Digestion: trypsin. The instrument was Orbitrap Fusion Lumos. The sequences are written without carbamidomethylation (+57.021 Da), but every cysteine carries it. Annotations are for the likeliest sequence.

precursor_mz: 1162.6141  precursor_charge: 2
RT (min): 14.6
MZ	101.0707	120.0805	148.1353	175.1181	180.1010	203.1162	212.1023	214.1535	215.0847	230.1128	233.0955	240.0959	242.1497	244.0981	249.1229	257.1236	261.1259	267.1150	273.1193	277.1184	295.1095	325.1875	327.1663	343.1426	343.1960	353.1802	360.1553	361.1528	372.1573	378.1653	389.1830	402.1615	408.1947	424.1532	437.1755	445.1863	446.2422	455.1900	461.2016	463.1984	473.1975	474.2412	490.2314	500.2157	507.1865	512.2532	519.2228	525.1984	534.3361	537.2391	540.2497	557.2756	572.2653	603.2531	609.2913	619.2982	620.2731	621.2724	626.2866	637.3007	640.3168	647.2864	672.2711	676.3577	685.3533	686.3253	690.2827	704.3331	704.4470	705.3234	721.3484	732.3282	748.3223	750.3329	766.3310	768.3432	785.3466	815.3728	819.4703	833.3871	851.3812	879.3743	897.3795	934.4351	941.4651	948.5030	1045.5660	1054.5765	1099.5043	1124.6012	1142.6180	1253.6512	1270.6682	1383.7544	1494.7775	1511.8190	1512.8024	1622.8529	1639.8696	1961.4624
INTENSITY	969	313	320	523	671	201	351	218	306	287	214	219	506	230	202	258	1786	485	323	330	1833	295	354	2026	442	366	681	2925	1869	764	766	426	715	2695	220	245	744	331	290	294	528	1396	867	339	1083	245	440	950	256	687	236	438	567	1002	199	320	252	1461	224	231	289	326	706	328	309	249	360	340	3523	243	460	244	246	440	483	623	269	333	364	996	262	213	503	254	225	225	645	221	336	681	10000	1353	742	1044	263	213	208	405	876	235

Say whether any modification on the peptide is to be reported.
No, none to report.

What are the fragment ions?
175.1181 y1 +R | 534.3361 y4 +FLV | 704.4470 y6 +GL | 819.4703 y7 +D | 948.5030 y8 +E | 1045.5660 y9 +P | 1142.6180 y10 +P | 1270.6682 y11 +Q | 1383.7544 y12 +L | 1511.8190 y13 +Q | 1639.8696 y14 +Q | 685.3533 b7 | 941.4651 b9 +QQ | 1124.6012 y10-H2O | 1253.6512 y11-NH3 | 1494.7775 y13-NH3 | 1622.8529 y14-NH3 | 273.1193 int(SGQ) | 402.1615 int(SGQE) | 101.0707 Imm-Q | 120.0805 Imm-F

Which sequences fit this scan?
ISGQEAVQQLQPPEDGLFLVR, 0.99

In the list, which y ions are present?
y1, y4, y6, y7, y8, y9, y10, y11, y12, y13 and y14.